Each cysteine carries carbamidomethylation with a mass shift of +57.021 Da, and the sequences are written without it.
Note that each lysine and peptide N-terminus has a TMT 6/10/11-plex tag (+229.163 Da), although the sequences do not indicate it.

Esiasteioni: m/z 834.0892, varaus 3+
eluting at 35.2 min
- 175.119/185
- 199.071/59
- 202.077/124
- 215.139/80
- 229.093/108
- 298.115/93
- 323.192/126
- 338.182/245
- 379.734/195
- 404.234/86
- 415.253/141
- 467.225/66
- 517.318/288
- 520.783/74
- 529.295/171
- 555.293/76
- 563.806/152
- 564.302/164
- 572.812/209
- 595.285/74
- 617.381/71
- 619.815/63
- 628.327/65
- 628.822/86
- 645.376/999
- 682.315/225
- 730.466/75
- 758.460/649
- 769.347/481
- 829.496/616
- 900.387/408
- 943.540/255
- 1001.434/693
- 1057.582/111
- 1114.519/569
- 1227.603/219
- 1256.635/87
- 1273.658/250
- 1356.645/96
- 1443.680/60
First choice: SSLQLANNSEILTMSSQEYR
Confidence: near certain, 99%
Formula: C102[13C]4H175N28[15N]O38S
Share of listed intensity explained: 80%
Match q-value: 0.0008
Protein match: M48 family peptidase (EU348_13420, A0A411DP76)
Residues: 28-47
Measured neutral mass: 2499.246 Da
Fragment assignments:
m/z 175.119: y_1
m/z 338.182: y_2
m/z 467.225: y_3
m/z 595.285: y_4
m/z 682.315: y_5
m/z 769.347: y_6
m/z 900.387: y_7
m/z 1001.434: y_8
m/z 1114.519: y_9
m/z 1227.603: y_10
m/z 1356.645: y_11
m/z 1443.680: y_12
m/z 404.234: b_2
m/z 517.318: b_3
m/z 645.376: b_4
m/z 758.460: b_5
m/z 829.496: b_6
m/z 943.540: b_7
m/z 1057.582: b_8
m/z 1273.658: b_10
m/z 1256.635: b_10-NH3
m/z 617.381: a_4
m/z 730.466: a_5
m/z 215.139: internal-LT
m/z 229.093: internal-NN

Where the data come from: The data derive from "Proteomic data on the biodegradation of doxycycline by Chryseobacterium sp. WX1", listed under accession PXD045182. Species: Chryseobacterium sp. P567. The sample: strain: WX1; material: cells; time: 24 h; medium: doxycycline degradation medium. Proteolysis: trypsin. Instrument: Orbitrap Exploris 480 (fragmentation by HCD).